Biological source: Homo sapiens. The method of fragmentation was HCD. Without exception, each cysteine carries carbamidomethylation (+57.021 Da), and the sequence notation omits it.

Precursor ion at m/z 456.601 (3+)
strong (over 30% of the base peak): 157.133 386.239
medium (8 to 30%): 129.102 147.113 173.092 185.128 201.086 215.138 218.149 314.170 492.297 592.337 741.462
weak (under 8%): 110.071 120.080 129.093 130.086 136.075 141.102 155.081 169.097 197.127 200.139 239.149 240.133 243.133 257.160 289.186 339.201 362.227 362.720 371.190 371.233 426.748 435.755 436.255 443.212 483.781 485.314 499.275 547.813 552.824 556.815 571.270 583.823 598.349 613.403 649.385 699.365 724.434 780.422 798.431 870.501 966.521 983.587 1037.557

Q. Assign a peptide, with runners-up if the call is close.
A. ALAELEQKVPAAK
ID confidence: 99%
Lower-ranked matches: -

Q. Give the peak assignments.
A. y1-H2O 129.102, y1-NH3 130.086, internal PA-CO 141.102, y1 147.113, a2 157.133, internal PA 169.097, internal AE-CO 173.092, b2 185.128, internal VP 197.127, y2-H2O 200.139, internal AE 201.086, internal EL-CO 215.138, y2 218.149, internal PAA 240.133, internal EL 243.133, internal QK 257.160, y3 289.186, internal LAE 314.170, internal VPAA 339.201, y7-NH3^2+ 362.720, internal LEQ 371.190, y7^2+ 371.233, y4 386.239, y8-H2O^2+ 426.748, y8^2+ 435.755, internal AELE 443.212, y9-NH3^2+ 483.781, y9^2+ 492.297, y10-H2O^2+ 547.813, y10^2+ 556.815, y11-NH3^2+ 583.823, y11^2+ 592.337, y6 613.403, y7-NH3 724.434, y7 741.462, y8 870.501, y9 983.587

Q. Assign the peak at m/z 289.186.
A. The m/z 289.186 peak is y3, meaning the last 3 residues (AAK), charge 1+.